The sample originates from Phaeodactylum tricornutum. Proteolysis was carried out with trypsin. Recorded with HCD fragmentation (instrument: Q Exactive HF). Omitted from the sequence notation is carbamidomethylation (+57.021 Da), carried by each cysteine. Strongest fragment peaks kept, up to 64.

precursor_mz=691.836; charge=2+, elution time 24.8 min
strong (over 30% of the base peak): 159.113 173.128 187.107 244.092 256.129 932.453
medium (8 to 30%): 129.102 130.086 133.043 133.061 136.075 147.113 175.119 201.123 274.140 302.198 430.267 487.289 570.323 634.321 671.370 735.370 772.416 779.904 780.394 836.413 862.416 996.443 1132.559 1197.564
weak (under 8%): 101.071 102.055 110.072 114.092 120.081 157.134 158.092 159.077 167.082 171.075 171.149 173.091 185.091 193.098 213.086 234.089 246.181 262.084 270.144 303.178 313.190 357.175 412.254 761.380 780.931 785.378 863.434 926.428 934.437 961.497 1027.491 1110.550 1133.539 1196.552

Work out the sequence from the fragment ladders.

Precursor neutral mass is 1381.657 Da (m/z 691.836, charge state 2+).

y-ion series, C-terminus onward, starting at 19.018 (water plus a proton):
y1 147.113: +128.095 = K
y2 246.181: +99.068 = V
y4 430.267: +184.086 = a gap (could be P + S, in either order)
y5 487.289: +57.022 = G
y6 634.321: +147.032 = M(+15.99)
y7 735.370: +101.049 = T
y8 836.413: +101.043 = T
y9 996.443: +160.030 = C(+57.02)
y11 1196.552: +200.109 = a gap (could be L/I + S, or T + V, in either order)
Going from the last y ion to the whole peptide (MH+): 186.11 = a gap (could be S + V, in either order)

b series, N-terminal end first, starting from the mass of a proton (1.007):
b2 187.107: +186.100 = a gap (could be S + V, in either order)
b3 274.140: +87.033 = S

The complement of y 996.443 lies 113.09 from b 274.140: L/I

Putting the steps together: {186.100}SLCTTM[+15.9949]G{184.086}VK. This is not a full sequence. Leu and Ile weigh the same, so both are written L.

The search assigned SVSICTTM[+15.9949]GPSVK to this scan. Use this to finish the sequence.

186.100 Da is SV, whose residues add up to 186.100.
184.086 Da is PS, whose residues add up to 184.085.
Peptide mass: 1381.658 Da (calculated).

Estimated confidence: 0.99
Ion assignments:
y1-H2O 129.102
y1-NH3 130.086
imm(C(cam)) 133.043
y1 147.113
a2 159.113
int PS-H2O 167.082
int SI-CO 173.128
int PS 185.091
b2 187.107
int SI 201.123
int CT-CO 234.089
y2 246.181
b3-H2O 256.129
int CT 262.084
b3 274.140
y4-H2O 412.254
y4 430.267
y5 487.289
y6-CH4SO 570.323
y6 634.321
y7-CH4SO 671.370
y7 735.370
y8-CH4SO 772.416
y8 836.413
y9-CH4SO 932.453
y9 996.443
y11-CH4SO 1132.559
y11 1196.552
y11 isotope 1197.564